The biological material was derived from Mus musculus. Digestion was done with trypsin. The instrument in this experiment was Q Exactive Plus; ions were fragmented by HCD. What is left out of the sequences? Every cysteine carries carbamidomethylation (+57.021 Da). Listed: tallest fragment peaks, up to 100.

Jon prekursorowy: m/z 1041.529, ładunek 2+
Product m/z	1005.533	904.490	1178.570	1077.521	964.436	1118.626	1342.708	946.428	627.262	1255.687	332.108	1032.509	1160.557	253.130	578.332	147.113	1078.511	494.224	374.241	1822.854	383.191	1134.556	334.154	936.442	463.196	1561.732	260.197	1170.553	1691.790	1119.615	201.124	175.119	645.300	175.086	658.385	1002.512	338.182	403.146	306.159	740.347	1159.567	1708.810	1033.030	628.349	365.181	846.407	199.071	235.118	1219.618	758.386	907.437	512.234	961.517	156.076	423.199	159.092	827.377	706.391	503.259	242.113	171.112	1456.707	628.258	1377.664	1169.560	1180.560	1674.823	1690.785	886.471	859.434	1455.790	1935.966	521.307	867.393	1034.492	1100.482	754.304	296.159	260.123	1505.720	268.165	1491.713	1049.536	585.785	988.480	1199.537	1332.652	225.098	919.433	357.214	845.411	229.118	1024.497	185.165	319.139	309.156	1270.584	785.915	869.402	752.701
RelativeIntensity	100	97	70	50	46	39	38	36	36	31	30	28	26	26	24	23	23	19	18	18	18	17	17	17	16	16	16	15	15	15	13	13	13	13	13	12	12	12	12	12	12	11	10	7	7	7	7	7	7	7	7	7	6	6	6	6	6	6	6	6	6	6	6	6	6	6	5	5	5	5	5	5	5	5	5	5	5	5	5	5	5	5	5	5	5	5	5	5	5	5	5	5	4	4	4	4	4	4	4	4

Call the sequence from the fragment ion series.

For precursor m/z 1041.529 and charge 2+: neutral mass 2081.043 Da.

y ions, from the C-terminus, starting at water plus a proton (19.018):
y1 147.113: +128.095 = K
y2 260.197: +113.084 = L/I
y3 374.241: +114.044 = N
y4 521.307: +147.066 = F
y5 578.332: +57.025 = G
y6 706.391: +128.059 = Q
y8 904.490: +198.099 = a gap that fits P + T (order open)
y9 1005.533: +101.043 = T
y10 1118.626: +113.093 = L/I
y11 1255.687: +137.061 = H
y12 1342.708: +87.021 = S
y13 1455.790: +113.082 = L/I
Interval from the last y ion to the full peptide (MH+): 626.26 = residues not identified by this step

The b ions, taken from the N-terminus, build up from a proton (1.007):
b ion 296.159: +295.152 = residues not identified by this step
b ion 383.191: +87.032 = S
b ion 512.234: +129.043 = E
b ion 627.262: +115.028 = D
b ion 740.347: +113.085 = L/I
b ion 827.377: +87.030 = S
b ion 964.436: +137.059 = H
b ion 1077.521: +113.085 = L/I
b ion 1178.570: +101.049 = T
b ion 1561.732: +383.162 = residues not identified by this step
b ion 1708.810: +147.078 = F
b ion 1822.854: +114.044 = N
Step from the last b ion to MH+ less water: 241.19 = a gap that fits K + L/I (order open)

The steps fix [295.152 Da]SEDLSHLT[198.099 Da]QGFNLK, where a mass stands for residues that they leave open. L is written for L/I.

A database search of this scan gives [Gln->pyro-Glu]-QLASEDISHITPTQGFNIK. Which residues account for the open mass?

- [Gln->pyro-Glu]-QLA: calculated 295.153, observed 295.152
- PT: calculated 198.100, observed 198.099
Whole peptide: calculated 2081.043 Da, measured 2081.043.

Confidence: confident, 99%
Peak identities: 147.113 y1, 260.197 y2, 374.241 y3, 521.307 y4, 578.332 y5, 706.391 y6, 904.490 y8, 1005.533 y9, 1118.626 y10, 1255.687 y11, 628.349 y11^2+, 1342.708 y12, 1455.790 y13, 785.915 y14^2+, 296.159 b3, 383.191 b4, 512.234 b5, 627.262 b6, 740.347 b7, 827.377 b8, 964.436 b9, 1077.521 b10, 1178.570 b11, 1561.732 b15, 1708.810 b16, 1822.854 b17, 1935.966 b18, 357.214 y3-NH3, 886.471 y8-H2O, 365.181 b4-H2O, 494.224 b5-H2O, 946.428 b9-H2O, 1160.557 b11-H2O, 1690.785 b16-H2O, 1691.790 b16-NH3, 846.407 b16-NH3^2+, 268.165 a3, 936.442 a9, 1032.509 precursor-H2O^2+, 1033.030 precursor-NH3^2+, 201.124 int(IS), 225.098 int(SH), 229.118 int(DI), 319.139 int(GFN), 332.108 int(SED), 338.182 int(ISH), 403.146 int(ASED), 645.300 int(PTQGFN)